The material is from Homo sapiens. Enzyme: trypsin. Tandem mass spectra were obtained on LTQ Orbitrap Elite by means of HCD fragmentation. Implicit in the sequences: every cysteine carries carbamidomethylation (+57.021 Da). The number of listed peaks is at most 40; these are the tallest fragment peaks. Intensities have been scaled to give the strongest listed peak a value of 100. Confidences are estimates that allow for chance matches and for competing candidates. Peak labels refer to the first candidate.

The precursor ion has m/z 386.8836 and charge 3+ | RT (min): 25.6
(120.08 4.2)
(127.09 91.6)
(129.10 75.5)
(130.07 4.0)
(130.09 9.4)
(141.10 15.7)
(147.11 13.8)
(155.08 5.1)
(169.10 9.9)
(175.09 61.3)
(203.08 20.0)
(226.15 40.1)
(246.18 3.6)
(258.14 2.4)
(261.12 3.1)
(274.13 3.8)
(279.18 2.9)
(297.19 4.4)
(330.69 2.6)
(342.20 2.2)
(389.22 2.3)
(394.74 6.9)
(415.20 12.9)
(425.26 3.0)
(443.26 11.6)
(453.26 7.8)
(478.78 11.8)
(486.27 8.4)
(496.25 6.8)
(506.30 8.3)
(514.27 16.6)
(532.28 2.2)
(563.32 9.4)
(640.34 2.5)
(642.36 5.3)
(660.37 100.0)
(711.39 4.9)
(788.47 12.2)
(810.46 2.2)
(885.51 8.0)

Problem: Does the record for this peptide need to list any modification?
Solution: No modification to report.

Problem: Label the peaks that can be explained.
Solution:
147.11 y(1)+ +K
246.18 y(2)+ +V
506.30 y(4)+ +PY
563.32 y(5)+ +G
660.37 y(6)+ +P
330.69 y(6)++
788.47 y(7)+ +K
394.74 y(7)++
885.51 y(8)+ +P
443.26 y(8)++
478.78 y(9)++ +A
203.08 b(2)+ +AM
129.10 y(1)-H2O+
130.09 y(1)-NH3+
175.09 a(2)+
127.09 internal-PG-CO
141.10 internal-AP-CO
155.08 internal-PG
169.10 internal-AP
226.15 internal-PK
261.12 internal-PY
297.19 internal-APK
415.20 internal-PGPY
514.27 internal-PGPYV
640.34 internal-PKPGPY

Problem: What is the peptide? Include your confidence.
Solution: AMAPKPGPYVK
Match confidence: 99%

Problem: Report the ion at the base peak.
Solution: The signal at m/z 660.37 corresponds to y(6)+, namely the last 6 residues (PGPYVK), charge 1+.

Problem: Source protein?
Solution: Adenylyl cyclase-associated protein 1 (CAP1, Q01518), residues 145 to 155.

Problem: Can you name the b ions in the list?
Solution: b2.